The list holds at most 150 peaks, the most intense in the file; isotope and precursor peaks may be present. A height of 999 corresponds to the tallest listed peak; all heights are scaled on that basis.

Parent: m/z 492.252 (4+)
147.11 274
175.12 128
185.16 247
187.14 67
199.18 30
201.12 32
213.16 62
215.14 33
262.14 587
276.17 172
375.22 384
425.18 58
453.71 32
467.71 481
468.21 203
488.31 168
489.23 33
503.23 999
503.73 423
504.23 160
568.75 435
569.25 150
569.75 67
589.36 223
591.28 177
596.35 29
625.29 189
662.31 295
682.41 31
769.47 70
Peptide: ATDHIAGMHAMIQTLIDK
Confidence: confident, 99%
Modified residues: none
Theoretical neutral mass: 1964.9812 Da
Share of listed intensity explained: 77%
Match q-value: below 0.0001
From protein: Cysteine--tRNA ligase (cysS, Q88IU4)
Stretches of unproven order: A1-H4, I5-H9
Identified fragments: y1 147.11, internal-TL-28 187.14, internal-TL 215.14, y2 262.14, y3 375.22, b4 425.18, b9^2 467.71, b9^2 iso1 468.21, y4 488.31, b10^2 503.23, b10^2 iso1 503.73, b10^2 iso2 504.23, b11^2 568.75, b11^2 iso1 569.25, y5 589.36, b12^2 625.29

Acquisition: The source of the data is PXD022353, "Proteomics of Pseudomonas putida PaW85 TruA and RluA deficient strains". The sample material stems from Pseudomonas putida KT2440. The study asks how loss of the tRNA pseudouridine synthases TruA or RluA changes the proteome of Pseudomonas putida, in relation to an elevated mutation frequency. Wild-type, truA deletion and rluA deletion strains were grown in three independent cultures each to mid-log phase and compared by label-free whole-cell proteomics. Experimental condition: strain: PaW85 (KT2440 isogenic); material: whole cells; genotype: rluA deletion; medium: M9 glucose + casamino acids; time: mid-log phase. Proteins were cut into peptides with trypsin. Note that the instrument was LTQ Orbitrap XL.